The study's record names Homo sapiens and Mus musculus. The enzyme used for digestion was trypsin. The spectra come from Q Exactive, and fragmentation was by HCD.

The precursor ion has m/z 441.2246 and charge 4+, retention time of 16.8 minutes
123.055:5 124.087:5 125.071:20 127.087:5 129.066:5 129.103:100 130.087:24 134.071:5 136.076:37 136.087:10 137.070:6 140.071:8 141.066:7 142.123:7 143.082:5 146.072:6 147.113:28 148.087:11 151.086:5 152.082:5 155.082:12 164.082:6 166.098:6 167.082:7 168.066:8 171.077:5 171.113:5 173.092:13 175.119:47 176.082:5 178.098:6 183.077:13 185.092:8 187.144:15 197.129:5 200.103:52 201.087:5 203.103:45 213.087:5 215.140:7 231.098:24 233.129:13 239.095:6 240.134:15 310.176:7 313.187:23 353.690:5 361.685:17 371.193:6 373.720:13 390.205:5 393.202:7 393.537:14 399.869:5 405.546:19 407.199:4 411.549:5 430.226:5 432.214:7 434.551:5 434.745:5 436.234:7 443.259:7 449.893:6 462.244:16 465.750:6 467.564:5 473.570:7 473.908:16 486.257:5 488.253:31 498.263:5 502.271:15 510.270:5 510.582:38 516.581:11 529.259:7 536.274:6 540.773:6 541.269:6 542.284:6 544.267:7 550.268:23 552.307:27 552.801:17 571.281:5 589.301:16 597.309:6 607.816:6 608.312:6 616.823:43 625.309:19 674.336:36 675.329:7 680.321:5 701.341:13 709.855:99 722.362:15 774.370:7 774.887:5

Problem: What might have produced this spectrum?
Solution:
1) ITEADEKNDRTSLNR - 99%

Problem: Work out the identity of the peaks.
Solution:
  175.119 y1
  187.144 a2
  197.129 b2-18
  215.140 b2
  373.720 y6^2
  411.549 y10^3
  449.893 y11^3
  473.570 y12^3
  488.253 y8^2
  516.581 y13^3
  550.268 y14^3
  552.307 y9^2
  607.816 y10-18^2
  608.312 y10-17^2
  616.823 y10^2
  674.336 y11^2
  701.341 y12-17^2
  709.855 y12^2
  774.370 y13^2

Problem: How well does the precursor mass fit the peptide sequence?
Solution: The computed m/z is 441.2236; the error is therefore +2.3 ppm.

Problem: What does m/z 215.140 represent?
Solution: The ion observed at m/z 215.140 is b2. It represents the first 2 residues (IT), charge 1+.

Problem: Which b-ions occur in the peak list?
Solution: b2.

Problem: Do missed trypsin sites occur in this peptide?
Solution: Cleavage did not occur after K7 and R10; the total is 2.